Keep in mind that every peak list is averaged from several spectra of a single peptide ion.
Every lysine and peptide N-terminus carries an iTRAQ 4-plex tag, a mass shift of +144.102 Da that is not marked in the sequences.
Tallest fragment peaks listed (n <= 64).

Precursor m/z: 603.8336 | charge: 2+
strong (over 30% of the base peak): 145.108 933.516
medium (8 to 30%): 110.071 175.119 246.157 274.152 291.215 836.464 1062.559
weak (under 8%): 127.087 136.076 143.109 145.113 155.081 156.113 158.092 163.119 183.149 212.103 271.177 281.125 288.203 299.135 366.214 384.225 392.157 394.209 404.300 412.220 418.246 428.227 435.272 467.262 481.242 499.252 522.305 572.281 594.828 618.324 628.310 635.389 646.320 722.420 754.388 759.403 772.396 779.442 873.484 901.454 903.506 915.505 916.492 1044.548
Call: EPGGSLSFLR, 99%
Elemental formula: C51[13C]3H87N14[15N]O16
Theoretical neutral mass: 1205.6526 Da
Intensity explained: 75%
Bond coverage: 9 of 9
Stretches of unproven order: none
Peak identities: 127.09 [internal PG-28]; 145.11 [intact tag]; 155.08 [internal PG]; 158.09 [y1-17]; 175.12 [y1]; 212.10 [internal PGG]; 246.16 [a1]; 271.18 [y2-17]; 274.15 [b1]; 288.20 [y2]; 299.14 [internal PGGS]; 412.22 [internal PGGSL]; 418.25 [y3-17]; 428.23 [b3]; 435.27 [y3]; 467.26 [y9^2]; 499.25 [internal PGGSLS]; 522.31 [y4]; 572.28 [b5]; 594.83 [precursor-18^2]; 635.39 [y5]; 722.42 [y6]; 754.39 [b7-18]; 772.40 [b7]; 779.44 [y7]; 836.46 [y8]; 901.45 [b8-18]; 915.51 [y9-18]; 916.49 [y9-17]; 933.52 [y9]

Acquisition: Sampled organism(s): Plasmodium falciparum. Fragmentation was done with HCD.